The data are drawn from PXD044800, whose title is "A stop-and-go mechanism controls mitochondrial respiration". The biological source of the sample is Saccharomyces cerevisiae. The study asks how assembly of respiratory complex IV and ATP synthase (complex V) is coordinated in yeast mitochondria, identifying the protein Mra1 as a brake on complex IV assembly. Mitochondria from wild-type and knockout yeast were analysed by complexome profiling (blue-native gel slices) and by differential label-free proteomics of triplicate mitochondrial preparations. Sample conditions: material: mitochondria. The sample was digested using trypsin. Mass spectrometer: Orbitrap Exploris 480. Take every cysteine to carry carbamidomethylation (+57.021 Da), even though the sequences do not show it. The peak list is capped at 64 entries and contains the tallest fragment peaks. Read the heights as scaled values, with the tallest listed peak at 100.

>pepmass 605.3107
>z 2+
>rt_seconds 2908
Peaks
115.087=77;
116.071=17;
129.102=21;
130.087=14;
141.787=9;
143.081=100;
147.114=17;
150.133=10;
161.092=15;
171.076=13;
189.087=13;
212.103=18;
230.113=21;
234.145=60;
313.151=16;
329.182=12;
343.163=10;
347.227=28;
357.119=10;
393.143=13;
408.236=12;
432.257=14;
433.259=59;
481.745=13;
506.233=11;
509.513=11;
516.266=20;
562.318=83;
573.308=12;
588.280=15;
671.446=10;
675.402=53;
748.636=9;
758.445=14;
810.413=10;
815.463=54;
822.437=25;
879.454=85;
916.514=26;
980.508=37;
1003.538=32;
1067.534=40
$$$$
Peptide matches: {"AASTGM[Oxidation]ISQISK": "99%"}
PTMs: oxidation on M6 | Theoretical neutral mass: 1208.6071 Da | Precursor mass error: -0.2 ppm | Share of listed intensity explained: 78% | Bond coverage: 9 of 11 | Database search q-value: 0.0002 | Source protein: Mitochondrial RNA-splicing protein MRS4 (MRS4, P23500) | Position in protein: 59-70 | Protein's organism: Saccharomyces cerevisiae | Observed mass: 1208.607 Da | Order not shown by the fragments: S8-Q9
Fragment matches:
  147.114 y1 +K
  234.145 y2 +S
  347.227 y3 +I
  562.318 y5 +SQ
  675.402 y6 +I
  822.437 y7 +M[Oxidation]
  879.454 y8 +G
  980.508 y9 +T
  1067.534 y10 +S
  143.081 b2 +AA
  230.113 b3 +S
  129.102 y1-H2O
  130.087 y1-NH3
  815.463 y8-CH4SO
  916.514 y9-CH4SO
  1003.538 y10-CH4SO
  212.103 b3-H2O
  313.151 b4-H2O
  115.087 a2
  573.308 p-CH4SO++
  161.092 int. ST-CO
  171.076 int. ST-H2O
  189.087 int. ST
  329.182 int. ISQ
  393.143 int. STGM[Oxidation]